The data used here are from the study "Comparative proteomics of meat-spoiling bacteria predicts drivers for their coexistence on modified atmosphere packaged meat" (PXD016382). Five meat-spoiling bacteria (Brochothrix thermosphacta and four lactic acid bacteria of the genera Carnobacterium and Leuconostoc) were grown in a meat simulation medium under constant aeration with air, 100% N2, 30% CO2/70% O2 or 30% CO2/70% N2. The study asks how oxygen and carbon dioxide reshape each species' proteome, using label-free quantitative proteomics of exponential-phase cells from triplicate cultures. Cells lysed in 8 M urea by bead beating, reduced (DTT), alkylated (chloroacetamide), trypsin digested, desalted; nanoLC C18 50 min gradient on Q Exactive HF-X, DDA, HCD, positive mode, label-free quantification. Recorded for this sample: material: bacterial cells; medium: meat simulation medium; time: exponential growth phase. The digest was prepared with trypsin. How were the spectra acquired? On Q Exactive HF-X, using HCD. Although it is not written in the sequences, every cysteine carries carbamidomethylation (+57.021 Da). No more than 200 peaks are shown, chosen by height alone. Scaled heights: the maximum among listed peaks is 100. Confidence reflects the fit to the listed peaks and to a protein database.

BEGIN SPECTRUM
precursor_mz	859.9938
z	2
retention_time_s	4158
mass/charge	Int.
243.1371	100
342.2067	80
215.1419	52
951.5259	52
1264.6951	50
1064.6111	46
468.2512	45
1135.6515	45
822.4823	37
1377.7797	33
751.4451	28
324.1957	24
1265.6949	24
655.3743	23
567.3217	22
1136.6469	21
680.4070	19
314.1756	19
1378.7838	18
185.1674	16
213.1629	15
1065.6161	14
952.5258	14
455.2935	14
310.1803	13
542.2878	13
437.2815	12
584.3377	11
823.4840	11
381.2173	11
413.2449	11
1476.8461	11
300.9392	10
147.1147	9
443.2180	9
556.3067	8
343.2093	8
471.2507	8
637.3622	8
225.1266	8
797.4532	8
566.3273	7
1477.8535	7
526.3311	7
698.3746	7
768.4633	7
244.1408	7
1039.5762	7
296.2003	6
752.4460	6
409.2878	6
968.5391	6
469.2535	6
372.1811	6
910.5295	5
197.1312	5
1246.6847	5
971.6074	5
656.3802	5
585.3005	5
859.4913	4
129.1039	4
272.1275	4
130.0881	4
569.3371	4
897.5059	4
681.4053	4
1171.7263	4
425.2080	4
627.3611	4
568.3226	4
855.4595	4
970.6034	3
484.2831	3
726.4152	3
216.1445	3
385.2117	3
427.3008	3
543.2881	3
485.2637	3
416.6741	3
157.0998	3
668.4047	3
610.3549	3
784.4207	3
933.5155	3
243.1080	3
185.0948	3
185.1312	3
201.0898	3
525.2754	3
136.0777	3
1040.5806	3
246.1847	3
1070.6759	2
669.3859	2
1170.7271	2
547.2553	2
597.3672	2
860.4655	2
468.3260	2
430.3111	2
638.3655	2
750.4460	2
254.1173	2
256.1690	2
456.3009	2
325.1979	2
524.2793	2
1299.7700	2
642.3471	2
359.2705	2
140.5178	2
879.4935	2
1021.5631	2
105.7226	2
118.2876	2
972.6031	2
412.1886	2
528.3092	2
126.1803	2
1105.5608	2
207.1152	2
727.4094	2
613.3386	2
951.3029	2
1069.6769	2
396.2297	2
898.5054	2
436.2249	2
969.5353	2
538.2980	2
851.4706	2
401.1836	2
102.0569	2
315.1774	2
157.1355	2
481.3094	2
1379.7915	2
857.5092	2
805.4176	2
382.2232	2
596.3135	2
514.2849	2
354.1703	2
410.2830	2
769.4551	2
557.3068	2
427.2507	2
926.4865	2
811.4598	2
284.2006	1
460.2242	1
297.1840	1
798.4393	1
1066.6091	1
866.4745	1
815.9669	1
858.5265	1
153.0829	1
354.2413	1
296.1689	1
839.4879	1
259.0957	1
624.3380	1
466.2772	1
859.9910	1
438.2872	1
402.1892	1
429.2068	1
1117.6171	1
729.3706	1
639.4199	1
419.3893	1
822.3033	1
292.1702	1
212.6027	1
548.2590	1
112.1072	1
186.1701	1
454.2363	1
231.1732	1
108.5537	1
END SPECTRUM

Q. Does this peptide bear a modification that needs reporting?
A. No modification to report.

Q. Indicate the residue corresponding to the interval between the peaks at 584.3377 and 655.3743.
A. The spacing of 71.0366 matches alanine (A), whose residue mass is 71.0371.

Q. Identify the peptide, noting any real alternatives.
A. EIVIEALEAALVSAYK (confidence 0.99)

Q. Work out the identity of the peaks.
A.
243.14,b2
342.21,b3
215.14,a2
951.53,y9
1264.70,y12
1064.61,y10
468.25,y4
1135.65,y11
822.48,y8
1377.78,y13
751.45,y7
324.20,b3-H2O
1265.69,y12 M+1
655.37,b6
567.32,y5
1136.65,y11 M+1
680.41,y6
314.18,internal IEA
1378.78,y13 M+1
185.17,internal IV-CO
213.16,internal IV
1065.62,y10 M+1
952.53,y9 M+1
455.29,b4
310.18,y2
437.28,b4-H2O
584.34,b5
823.48,y8 M+1
381.22,y3
413.24,internal VIEA
1476.85,y14
147.11,y1
443.22,internal EALE
343.21,b3 M+1
637.36,b6-H2O
225.13,b2-H2O
566.33,b5-H2O
1477.85,y14 M+1
768.46,b7
244.14,b2 M+1
1039.58,b10
752.45,y7 M+1
968.54,b9
469.25,y4 M+1
1246.68,y12-H2O
656.38,b6 M+1
129.10,y1-H2O
272.13,internal EAA
130.09,y1-NH3
897.51,b8
681.41,y6 M+1
568.32,y5 M+1
216.14,a2 M+1
385.21,internal ALEA
933.52,y9-H2O
185.13,internal AL
201.09,internal EA
136.08,Y immonium
1040.58,b10 M+1
638.37,b6-H2O M+1
750.45,b7-H2O
254.12,internal EAA-H2O
256.17,internal AAL
456.30,b4 M+1
325.20,b3-H2O M+1
879.49,b8-H2O
1021.56,b10-H2O
898.51,b8 M+1
969.54,b9 M+1
102.06,a1
315.18,internal IEA M+1
157.14,internal AL-CO
1379.79,y13 M+2
382.22,y3 M+1
284.20,internal ALV
624.34,y12-NH3++
859.99,p++
438.29,b4-H2O M+1
292.17,y2-H2O
186.17,internal IV-CO M+1

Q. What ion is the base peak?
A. Peak m/z 243.1371 -> b2: the first 2 residues (EI), charge 1+.